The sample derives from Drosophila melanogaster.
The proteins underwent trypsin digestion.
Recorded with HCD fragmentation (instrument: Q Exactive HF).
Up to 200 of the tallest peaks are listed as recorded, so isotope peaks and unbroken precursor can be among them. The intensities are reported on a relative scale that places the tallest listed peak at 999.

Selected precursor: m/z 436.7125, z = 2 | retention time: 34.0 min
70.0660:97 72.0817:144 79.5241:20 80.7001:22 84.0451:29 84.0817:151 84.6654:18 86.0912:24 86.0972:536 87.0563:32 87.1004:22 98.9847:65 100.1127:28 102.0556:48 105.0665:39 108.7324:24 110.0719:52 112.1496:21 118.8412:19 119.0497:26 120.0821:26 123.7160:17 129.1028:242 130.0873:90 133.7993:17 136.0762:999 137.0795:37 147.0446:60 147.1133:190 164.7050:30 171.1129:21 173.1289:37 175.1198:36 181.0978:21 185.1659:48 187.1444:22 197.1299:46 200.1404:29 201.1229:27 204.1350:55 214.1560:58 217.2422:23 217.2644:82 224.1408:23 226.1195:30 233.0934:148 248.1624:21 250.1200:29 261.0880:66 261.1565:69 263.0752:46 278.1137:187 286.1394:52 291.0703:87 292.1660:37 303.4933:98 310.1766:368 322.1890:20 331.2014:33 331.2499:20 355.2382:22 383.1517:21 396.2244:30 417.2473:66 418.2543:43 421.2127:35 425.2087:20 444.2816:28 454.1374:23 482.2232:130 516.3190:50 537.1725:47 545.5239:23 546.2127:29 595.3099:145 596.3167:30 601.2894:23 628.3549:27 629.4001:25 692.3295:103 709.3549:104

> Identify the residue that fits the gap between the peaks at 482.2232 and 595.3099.
It works out to 113.0867, which fits leucine or isoleucine (L/I) (residue mass 113.0841).

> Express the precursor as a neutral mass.
871.410 Da = 2 × (m/z − 1.00728).

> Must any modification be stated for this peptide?
No, nothing to report.

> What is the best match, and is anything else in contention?
YNLGDYK (very strong, 99%)

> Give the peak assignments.
147.1133 is y1 | 310.1766 is y2 | 425.2087 is y3 | 482.2232 is y4 | 595.3099 is y5 | 709.3549 is y6 | 278.1137 is b2 | 129.1028 is y1-H2O | 130.0873 is y1-NH3 | 292.1660 is y2-H2O | 692.3295 is y6-NH3 | 261.0880 is b2-NH3 | 250.1200 is a2 | 171.1129 is int(LG) | 286.1394 is int(LGD) | 84.0817 is K-NH3 immonium | 86.0972 is L/I immonium | 87.0563 is N immonium | 136.0762 is Y immonium | 87.1004 is L/I immonium M+1 | 137.0795 is Y immonium M+1 | 596.3167 is y5 M+1

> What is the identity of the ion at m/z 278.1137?
The ion at m/z 278.1137 is b2, corresponding to the first 2 residues (YN), charge 1+.